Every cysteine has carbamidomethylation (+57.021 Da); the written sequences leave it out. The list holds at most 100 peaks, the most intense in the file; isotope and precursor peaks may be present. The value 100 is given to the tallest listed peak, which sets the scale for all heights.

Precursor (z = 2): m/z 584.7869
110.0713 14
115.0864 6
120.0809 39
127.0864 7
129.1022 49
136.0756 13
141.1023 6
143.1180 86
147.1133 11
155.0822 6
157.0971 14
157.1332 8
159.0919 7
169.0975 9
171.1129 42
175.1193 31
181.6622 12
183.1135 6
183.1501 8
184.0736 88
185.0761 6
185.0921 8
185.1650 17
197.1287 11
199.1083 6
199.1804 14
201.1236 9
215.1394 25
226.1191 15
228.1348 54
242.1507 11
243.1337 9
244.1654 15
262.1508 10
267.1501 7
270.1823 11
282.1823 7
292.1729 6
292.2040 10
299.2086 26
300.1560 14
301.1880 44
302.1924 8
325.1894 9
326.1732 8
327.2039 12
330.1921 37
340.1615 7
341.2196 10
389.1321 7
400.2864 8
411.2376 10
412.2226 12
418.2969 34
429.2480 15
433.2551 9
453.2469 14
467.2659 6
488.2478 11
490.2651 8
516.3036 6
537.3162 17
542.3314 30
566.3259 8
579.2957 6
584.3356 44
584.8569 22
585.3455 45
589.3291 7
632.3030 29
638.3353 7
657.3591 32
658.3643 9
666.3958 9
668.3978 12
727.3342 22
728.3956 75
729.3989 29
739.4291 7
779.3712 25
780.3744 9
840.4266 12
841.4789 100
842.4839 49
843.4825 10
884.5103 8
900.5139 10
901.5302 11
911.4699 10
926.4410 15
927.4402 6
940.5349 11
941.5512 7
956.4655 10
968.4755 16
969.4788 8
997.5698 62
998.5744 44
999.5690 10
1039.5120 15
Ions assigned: 175.1193 -> y1 | 262.1508 -> y2 | 488.2478 -> y4 | 632.3030 -> y6 | 779.3712 -> y7 | 926.4410 -> y8 | 1039.5120 -> y9 | 243.1337 -> b2 | 215.1394 -> a2 | 120.0809 -> imm. F | 780.3744 -> y7 isotope | 927.4402 -> y8 isotope
Best hit: ELFFGSPESR (90%)
Formula: C53H77N13O17 | Calculated mass: 1167.5560 Da | Precursor error: +2.7 ppm | Explained intensity: 12% | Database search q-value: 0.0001 | Protein match: Uncharacterized protein Rv0885 (Rv0885, P9WKQ5) | Position in protein: 276-285 | Neutral mass: 1167.559 Da | Order taken from the database: G5-S6, P7-E8
Probably co-isolated: AVGVLADLQGPK, 2+, precursor 584.34. Ions: 147.1133 -> y1 | 171.1129 -> b2 | 228.1348 -> b3 | 244.1654 -> y2 | 301.1880 -> y3 | 327.2039 -> b4 | 429.2480 -> y4 | 542.3314 -> y5 | 657.3591 -> y6 | 728.3956 -> y7 | 841.4789 -> y8 | 997.5698 -> y10

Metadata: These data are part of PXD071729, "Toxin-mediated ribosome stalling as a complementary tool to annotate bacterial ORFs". The analysed material came from Mycobacterium tuberculosis H37Rv. Digestion of the proteins employed trypsin. The instrument in this experiment was Orbitrap Eclipse.